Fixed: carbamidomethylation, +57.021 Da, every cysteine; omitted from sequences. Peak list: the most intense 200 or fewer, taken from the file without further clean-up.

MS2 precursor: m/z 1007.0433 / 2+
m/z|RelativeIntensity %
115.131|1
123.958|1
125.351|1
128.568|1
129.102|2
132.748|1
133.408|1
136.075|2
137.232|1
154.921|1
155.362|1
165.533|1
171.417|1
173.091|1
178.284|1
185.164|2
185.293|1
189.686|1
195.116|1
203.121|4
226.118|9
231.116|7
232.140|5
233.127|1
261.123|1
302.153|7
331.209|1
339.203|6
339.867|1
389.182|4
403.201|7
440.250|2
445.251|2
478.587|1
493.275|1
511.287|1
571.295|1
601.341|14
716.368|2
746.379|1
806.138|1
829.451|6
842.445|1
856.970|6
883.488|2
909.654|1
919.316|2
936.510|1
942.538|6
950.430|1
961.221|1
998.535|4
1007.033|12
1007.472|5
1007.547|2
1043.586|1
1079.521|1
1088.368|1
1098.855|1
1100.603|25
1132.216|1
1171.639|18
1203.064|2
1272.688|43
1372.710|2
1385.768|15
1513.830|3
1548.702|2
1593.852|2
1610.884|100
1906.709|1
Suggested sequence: MVATPQITAGTILDGVNVGR, 99%
Theoretical neutral mass: 2012.0725 Da; Source protein: Supervillin (Svil, Q8K4L3); Protein's organism: Mus musculus; Order taken from the database: M1-V2, G15-V16, G19-R20
Fragment ions: 1610.88 (y16) | 1272.69 (y13) | 1100.60 (y11) | 1171.64 (y12) | 1385.77 (y14) | 601.34 (y6) | 226.12 (internal PQ) | 231.12 (b2) | 302.15 (b3) | 403.20 (b4) | 829.45 (y8) | 339.20 (internal PQI) | 942.54 (y9) | 232.14 (y2) | 203.12 (a2) | 998.54 (prec-17(2+)) | 1513.83 (y15) | 716.37 (y7) | 1593.85 (y16-17) | 445.25 (y4) | 440.25 (internal TPQI) | 511.29 (internal PQITA) | 842.45 (b8) | 173.09 (internal AT) | 1043.59 (y10) | 331.21 (y3)

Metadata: Sample from Mus musculus. Short-term expanded CD4+ T cells were lysed in n-dodecyl-β-maltoside buffer. Affinity purification was on Strep-Tactin beads with D-biotin elution, then tryptic digestion. Analysis was on an Orbitrap Fusion Lumos using DDA HCD for the spectral library and SWATH-MS for quantification. Recorded for this sample: material: CD4+ effector T cells; extract: Strep-Tactin affinity purification of PD-1 complexes. Proteolysis was carried out with trypsin. The instrument in this experiment was Orbitrap Fusion Lumos. These are deconvoluted peaks, so an ion of higher charge, the precursor included, can appear at its 1+ m/z.